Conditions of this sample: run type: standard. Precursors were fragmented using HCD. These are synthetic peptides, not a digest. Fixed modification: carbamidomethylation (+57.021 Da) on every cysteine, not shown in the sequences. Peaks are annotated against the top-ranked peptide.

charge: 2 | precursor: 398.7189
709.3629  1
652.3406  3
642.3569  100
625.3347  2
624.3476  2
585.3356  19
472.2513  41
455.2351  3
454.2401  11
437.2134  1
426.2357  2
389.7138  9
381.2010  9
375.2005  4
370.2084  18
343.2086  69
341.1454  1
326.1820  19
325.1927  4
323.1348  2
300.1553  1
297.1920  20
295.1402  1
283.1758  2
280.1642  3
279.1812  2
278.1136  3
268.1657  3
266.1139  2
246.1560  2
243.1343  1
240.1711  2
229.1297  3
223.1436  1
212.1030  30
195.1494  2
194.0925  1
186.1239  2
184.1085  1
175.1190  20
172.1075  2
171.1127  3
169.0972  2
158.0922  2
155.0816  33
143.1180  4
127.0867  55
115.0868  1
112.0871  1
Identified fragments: 642.36 is y6, 343.21 is y3, 127.09 is a2, 472.25 is y4, 155.08 is b2, 212.10 is b3, 175.12 is y1, 326.18 is y3-NH3, 585.34 is y5, 370.21 is y7++, 454.24 is y4-H2O, 389.71 is p-H2O++, 143.12 is int(GL-CO), 268.17 is int(PGL), 229.13 is y2-NH3, 171.11 is int(GL), 169.10 is int(PA), 625.33 is y6-NH3, 158.09 is y1-NH3, 624.35 is y6-H2O, 246.16 is y2, 194.09 is b3-H2O, 184.11 is a3, 112.09 is R-NH3 immonium, 300.16 is int(GLE), 243.13 is int(LE)
Rank 1: GPGLEPAR 99%
Theoretical neutral mass: 795.4239 Da | Intensity explained: 86% | Backbone bonds with an ion: 7 of 7 | Neutral mass: 795.423 Da